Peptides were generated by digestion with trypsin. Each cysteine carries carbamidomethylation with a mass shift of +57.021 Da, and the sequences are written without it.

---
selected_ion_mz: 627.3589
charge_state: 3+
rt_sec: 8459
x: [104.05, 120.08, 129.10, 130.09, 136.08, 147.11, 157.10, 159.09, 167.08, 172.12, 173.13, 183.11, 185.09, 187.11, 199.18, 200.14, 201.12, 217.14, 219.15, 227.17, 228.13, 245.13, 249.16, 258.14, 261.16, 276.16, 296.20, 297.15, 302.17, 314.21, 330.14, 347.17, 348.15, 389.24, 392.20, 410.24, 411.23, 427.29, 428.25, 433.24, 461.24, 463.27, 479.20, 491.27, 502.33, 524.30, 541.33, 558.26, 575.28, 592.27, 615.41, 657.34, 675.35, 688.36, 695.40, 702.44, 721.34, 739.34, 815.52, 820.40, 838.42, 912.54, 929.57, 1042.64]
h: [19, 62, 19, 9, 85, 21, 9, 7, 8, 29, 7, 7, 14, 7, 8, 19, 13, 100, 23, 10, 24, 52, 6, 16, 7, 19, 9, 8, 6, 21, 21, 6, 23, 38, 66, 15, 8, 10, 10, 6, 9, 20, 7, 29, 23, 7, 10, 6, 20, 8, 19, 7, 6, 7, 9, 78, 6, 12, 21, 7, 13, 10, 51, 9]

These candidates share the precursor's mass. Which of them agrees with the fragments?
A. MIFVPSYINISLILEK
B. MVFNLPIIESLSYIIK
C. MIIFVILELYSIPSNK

Pick A, MIFVPSYINISLILEK.

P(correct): 0.99
Peak identities: 104.05: Imm-M, 120.08: Imm-F, 129.10: y1-H2O, 130.09: y1-NH3, 136.08: Imm-Y, 147.11: y1, 157.10: internal-PS-CO, 167.08: internal-PS-H2O, 173.13: internal-IS-CO, 183.11: internal-IS-H2O, 185.09: internal-PS, 199.18: internal-LI-CO, 200.14: internal-IN-CO, 201.12: internal-IS, 217.14: a2, 227.17: internal-LI, 228.13: internal-IN, 245.13: b2, 258.14: y2-H2O, 261.16: internal-IF, 276.16: y2, 296.20: internal-ISL-H2O, 314.21: internal-ISL, 330.14: internal-PSY-H2O, 348.15: internal-PSY, 389.24: y3, 392.20: b3, 427.29: internal-ISLI, 428.25: internal-INIS, 461.24: internal-PSYI, 463.27: a4, 491.27: b4, 502.33: y4, 575.28: internal-PSYIN, 615.41: y5, 657.34: b6-H2O, 675.35: b6, 688.36: internal-PSYINI, 695.40: y12 2+, 702.44: y6, 815.52: y7, 820.40: b7-H2O, 838.42: b7, 912.54: y8-NH3, 929.57: y8, 1042.64: y9